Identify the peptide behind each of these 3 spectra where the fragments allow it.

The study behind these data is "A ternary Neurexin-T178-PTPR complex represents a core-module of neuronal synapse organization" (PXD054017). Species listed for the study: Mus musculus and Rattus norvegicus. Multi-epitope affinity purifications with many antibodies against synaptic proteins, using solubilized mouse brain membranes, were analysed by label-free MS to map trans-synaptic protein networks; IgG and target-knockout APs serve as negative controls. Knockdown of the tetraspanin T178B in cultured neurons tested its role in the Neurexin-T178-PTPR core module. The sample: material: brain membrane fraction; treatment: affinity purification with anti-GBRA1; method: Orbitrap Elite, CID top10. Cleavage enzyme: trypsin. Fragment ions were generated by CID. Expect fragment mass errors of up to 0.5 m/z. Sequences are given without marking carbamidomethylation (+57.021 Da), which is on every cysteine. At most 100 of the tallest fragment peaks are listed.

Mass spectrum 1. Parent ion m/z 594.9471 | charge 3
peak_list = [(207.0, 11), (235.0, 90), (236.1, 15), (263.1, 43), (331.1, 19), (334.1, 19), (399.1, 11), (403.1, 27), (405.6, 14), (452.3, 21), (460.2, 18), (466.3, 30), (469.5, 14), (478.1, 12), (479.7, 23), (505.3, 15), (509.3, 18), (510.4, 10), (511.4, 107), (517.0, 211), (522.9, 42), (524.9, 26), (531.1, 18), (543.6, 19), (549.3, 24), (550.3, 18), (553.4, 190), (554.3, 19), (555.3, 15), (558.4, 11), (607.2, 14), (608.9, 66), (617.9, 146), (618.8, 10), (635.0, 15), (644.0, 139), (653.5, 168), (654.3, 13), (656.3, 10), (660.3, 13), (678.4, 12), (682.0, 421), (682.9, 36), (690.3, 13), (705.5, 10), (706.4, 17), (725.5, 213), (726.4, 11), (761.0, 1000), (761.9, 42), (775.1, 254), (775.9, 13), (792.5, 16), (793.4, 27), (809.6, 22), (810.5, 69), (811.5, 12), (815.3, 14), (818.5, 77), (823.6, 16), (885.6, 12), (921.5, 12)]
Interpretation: FSWGAE(-h2o)GQKPGFGYGGR
Match confidence: 0.35
Fragment assignments:
y14++: 682.0
y15++: 775.1
y15+++: 517.0
y13++: 653.5
y12++: 617.9
b2: 235.0
y16++: 818.5
y8: 810.5
y12-H2O++: 608.9
b3-H2O: 403.1
y8-NH3: 793.4
y10-H2O++: 524.9
b5: 549.3
y16-H2O++: 809.6
y4: 452.3
y8 iso1: 811.5

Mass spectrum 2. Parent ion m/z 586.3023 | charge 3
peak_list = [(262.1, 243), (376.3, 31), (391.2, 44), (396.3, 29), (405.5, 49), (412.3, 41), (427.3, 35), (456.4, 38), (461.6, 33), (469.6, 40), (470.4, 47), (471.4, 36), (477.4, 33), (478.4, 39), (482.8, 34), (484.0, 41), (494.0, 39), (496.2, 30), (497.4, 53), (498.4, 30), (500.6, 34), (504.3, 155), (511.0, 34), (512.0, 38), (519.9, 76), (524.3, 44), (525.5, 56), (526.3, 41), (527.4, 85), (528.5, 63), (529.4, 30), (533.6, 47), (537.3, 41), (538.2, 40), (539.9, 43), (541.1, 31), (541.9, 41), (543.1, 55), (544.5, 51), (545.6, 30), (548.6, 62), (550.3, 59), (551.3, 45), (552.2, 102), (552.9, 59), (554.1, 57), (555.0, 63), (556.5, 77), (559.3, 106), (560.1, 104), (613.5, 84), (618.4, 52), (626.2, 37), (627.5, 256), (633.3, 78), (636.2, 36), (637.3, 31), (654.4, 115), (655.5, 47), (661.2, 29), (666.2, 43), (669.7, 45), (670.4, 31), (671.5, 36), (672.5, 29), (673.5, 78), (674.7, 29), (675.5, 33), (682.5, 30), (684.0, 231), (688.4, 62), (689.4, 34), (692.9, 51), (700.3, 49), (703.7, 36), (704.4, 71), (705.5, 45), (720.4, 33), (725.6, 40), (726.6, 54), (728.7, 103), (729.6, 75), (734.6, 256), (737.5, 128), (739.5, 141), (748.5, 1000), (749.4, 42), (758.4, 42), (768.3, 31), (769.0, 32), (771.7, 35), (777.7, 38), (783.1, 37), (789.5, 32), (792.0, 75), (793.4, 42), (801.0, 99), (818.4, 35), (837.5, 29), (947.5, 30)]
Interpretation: (fo)-VRQLERENAELESR
Match confidence: 0.85
Fragment assignments:
b12++: 748.5
b10++: 627.5
y2: 262.1
b11++: 684.0
y4: 504.3
b12-H2O++: 739.5
y12++: 737.5
b5: 654.4
y9++: 552.2
b8++: 527.4
y5: 633.3
b5 iso1: 655.5
y3: 391.2
b3: 412.3
y7: 818.4

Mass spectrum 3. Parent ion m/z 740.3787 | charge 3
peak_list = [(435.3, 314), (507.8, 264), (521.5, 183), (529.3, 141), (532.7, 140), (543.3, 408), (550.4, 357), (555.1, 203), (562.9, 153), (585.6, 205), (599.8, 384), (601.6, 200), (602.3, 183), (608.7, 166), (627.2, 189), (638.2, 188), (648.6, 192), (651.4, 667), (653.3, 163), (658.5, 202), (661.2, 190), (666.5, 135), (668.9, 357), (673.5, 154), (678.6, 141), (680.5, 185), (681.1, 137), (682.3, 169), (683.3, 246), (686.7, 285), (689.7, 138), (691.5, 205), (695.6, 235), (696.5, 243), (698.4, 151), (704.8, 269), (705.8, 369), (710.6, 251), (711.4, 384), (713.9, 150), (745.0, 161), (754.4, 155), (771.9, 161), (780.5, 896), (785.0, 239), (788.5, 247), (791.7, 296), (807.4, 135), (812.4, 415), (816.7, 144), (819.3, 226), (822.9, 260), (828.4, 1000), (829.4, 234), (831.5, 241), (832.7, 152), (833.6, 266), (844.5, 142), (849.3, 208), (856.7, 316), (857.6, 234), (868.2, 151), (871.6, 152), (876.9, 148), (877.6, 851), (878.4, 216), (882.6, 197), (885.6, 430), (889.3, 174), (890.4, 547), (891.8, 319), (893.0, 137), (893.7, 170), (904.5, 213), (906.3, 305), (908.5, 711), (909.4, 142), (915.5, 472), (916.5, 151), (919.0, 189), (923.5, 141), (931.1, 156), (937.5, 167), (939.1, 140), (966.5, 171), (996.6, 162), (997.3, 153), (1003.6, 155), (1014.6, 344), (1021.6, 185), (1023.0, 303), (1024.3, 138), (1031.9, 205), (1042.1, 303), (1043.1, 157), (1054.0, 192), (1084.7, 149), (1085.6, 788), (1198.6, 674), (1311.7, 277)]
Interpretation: KS(fo)DLEANVEALIQETDFLR
Match confidence: 0.45
Competing matches: (fo)-KSDLEANVEALIQETDFLR 0.15; K(fo)SDLEANVEALIQETDFLR 0.10
Fragment assignments, assuming the first:
y6: 780.5
b10: 1085.6
y7: 908.5
b11: 1198.6
y5: 651.4
b8: 885.6
b10++: 543.3
b13-H2O++: 711.4
b11++: 599.8
y4: 550.4
b9: 1014.6
y3: 435.3
b18++: 1023.0
b12: 1311.7
b9++: 507.8
b14++: 785.0
y8: 1021.6
b17++: 966.5
b9-H2O: 996.6
y16++: 931.1
y7 iso1: 909.4